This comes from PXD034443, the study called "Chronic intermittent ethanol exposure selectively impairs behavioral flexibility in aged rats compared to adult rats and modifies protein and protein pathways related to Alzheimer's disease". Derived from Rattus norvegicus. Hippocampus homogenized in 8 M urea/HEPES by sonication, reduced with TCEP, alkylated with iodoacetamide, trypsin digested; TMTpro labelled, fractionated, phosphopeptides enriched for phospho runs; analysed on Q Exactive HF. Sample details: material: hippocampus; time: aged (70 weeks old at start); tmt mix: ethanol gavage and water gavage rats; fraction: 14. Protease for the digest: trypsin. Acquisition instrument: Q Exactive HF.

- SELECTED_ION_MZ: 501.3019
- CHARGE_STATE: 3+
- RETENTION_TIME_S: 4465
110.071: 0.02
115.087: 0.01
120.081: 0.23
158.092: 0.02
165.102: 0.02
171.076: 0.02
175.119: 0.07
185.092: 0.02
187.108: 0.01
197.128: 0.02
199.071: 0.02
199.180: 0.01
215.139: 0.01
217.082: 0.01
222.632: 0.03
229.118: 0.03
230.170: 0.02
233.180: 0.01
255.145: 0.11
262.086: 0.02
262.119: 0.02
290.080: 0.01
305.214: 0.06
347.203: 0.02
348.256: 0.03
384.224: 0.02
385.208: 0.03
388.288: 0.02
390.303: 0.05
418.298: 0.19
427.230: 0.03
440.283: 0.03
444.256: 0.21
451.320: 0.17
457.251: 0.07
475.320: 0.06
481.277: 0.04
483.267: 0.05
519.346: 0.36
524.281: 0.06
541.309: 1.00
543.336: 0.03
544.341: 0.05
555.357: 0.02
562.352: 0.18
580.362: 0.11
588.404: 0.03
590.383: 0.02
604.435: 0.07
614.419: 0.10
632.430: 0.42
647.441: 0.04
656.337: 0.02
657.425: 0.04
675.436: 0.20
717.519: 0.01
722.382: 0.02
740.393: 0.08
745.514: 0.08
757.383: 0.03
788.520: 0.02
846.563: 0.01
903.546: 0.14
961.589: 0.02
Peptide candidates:
#1 (tmtpro)-LTLLTDPPTAR (near certain)
Monoisotopic mass: 1500.8836 Da
Precursor error: +0.2 ppm
Intensity explained: 59%
Bond coverage: 9 of 10
From protein: Vacuolar protein sorting-associated protein 11 homolog (Vps11, D3ZTB4)
Protein positions: 910-920
Measured neutral mass: 1500.884 Da
Stretches of unproven order: T9-A10
Assignments: 175.119 y1 +R, 347.203 y3 +TA, 444.256 y4 +P, 222.632 y4(2+), 541.309 y5 +P, 656.337 y6 +D, 757.383 y7 +T, 418.298 b1 +(tmtpro)-L, 519.346 b2 +T, 632.430 b3 +L, 745.514 b4 +L, 846.563 b5 +T, 961.589 b6 +D, 158.092 y1-NH3, 165.102 y3-H2O(2+), 427.230 y4-NH3, 524.281 y5-NH3, 614.419 b3-H2O, 390.303 a1, 604.435 a3, 717.519 a4, 197.128 internal TL-H2O, 199.071 internal TD-H2O, 215.139 internal TL, 217.082 internal TD, 305.214 intact tag